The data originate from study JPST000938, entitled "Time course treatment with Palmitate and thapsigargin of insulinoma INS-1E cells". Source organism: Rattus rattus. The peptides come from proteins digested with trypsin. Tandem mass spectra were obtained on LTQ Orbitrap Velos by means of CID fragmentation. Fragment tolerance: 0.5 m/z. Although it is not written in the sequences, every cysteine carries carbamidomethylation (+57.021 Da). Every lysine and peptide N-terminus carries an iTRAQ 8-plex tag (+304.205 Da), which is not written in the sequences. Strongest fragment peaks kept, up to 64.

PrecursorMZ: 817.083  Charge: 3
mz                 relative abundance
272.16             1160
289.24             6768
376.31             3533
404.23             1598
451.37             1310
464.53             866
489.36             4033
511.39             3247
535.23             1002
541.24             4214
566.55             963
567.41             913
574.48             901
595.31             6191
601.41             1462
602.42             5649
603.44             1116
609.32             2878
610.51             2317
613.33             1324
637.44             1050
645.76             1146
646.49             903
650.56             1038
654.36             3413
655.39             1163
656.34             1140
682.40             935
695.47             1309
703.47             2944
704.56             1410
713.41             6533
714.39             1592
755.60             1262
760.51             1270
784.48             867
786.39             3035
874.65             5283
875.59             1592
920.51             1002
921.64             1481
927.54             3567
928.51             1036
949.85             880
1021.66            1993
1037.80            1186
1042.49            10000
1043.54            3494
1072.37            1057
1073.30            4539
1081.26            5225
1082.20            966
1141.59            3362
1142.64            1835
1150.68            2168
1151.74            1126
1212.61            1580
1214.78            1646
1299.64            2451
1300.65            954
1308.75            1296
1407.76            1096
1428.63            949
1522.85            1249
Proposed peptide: ALLTGNFESAVDLCLHDNR - confident, 99%
Modifications: only the fixed ones
Elemental formula: C98[13C]7H169N30[15N]O34S
Calculated monoisotopic mass: 2448.2374 Da
Bond coverage: 16 of 18
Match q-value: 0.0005
From protein: Protein transport protein Sec31A (Sec31a, Q9Z2Q1)
Neutral mass: 2448.227 Da
Order taken from the database: L13-C14, N18-R19
Fragment matches: 289.24 (y(2)), 404.23 (y(3)), 541.24 (y(4)), 654.36 (y(5)), 927.54 (y(7)), 464.53 (y(7)++), 1042.49 (y(8)), 1141.59 (y(9)), 1212.61 (y(10)), 1299.64 (y(11)), 650.56 (y(11)++), 1428.63 (y(12)), 1037.80 (y(18)++), 376.31 (b(1)), 489.36 (b(2)), 602.42 (b(3)), 703.47 (b(4)), 760.51 (b(5)), 874.65 (b(6)), 1021.66 (b(7)), 511.39 (b(7)++), 1150.68 (b(8)), 1308.75 (b(10)), 1407.76 (b(11)), 1522.85 (b(12)), 1081.26 (b(17)++), 272.16 (y(2)-NH3), 695.47 (b(11)-H2O++), 574.48 (a(3)), 603.44 (b(3) iso1), 655.39 (y(5) iso1), 875.59 (b(6) iso1), 928.51 (y(7) iso1), 1043.54 (y(8) iso1), 1142.64 (y(9) iso1), 1151.74 (b(8) iso1), 1300.65 (y(11) iso1)